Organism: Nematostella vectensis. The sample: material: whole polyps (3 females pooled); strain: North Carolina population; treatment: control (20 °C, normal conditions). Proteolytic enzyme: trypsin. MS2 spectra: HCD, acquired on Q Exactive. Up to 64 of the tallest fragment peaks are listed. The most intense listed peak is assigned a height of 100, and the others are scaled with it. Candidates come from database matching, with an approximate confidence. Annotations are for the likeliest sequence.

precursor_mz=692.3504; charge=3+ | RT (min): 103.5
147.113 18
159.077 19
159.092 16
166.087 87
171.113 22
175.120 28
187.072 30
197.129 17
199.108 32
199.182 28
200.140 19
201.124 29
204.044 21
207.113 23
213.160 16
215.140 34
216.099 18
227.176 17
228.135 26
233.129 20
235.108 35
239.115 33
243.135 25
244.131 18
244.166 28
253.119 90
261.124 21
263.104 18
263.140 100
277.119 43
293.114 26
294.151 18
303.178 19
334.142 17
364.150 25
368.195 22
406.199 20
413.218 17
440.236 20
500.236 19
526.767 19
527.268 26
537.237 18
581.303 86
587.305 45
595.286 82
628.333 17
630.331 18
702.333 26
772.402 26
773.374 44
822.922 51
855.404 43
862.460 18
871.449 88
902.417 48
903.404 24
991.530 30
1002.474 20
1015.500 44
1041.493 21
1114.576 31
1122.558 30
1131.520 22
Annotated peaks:
y1 +R	175.120
y2 +Q	303.178
y3 +H	440.236
y4 +F	587.305
y5 +D	702.333
y6 +A	773.374
y7 +E	902.417
y8 +L	1015.500
y9 +V	1114.576
y13^2	772.402
y14^2 +T	822.922
y15^2 +P	871.449
y15^3	581.303
b2 +AD	187.072
b3 +F	334.142
a2	159.077
PTSVD internal	500.236
PTSVDK internal	628.333
Sequence: ADFPTSVDKVLEADFHQR
Assignment confidence: 99%
Not ruled out: -
Molecular formula: C92H139N25O30
Monoisotopic mass: 2074.0120 Da
Error: +8.4 ppm
Matched intensity: 33%
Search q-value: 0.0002
Protein match: Dolichyl-diphosphooligosaccharide--protein glycosyltransferase subunit 2 (NEMVEDRAFT_v1g245416, A7SI16)
Organism: Nematostella vectensis
Observed mass: 2074.029 Da
Order taken from the database: A1-D2, S6-K9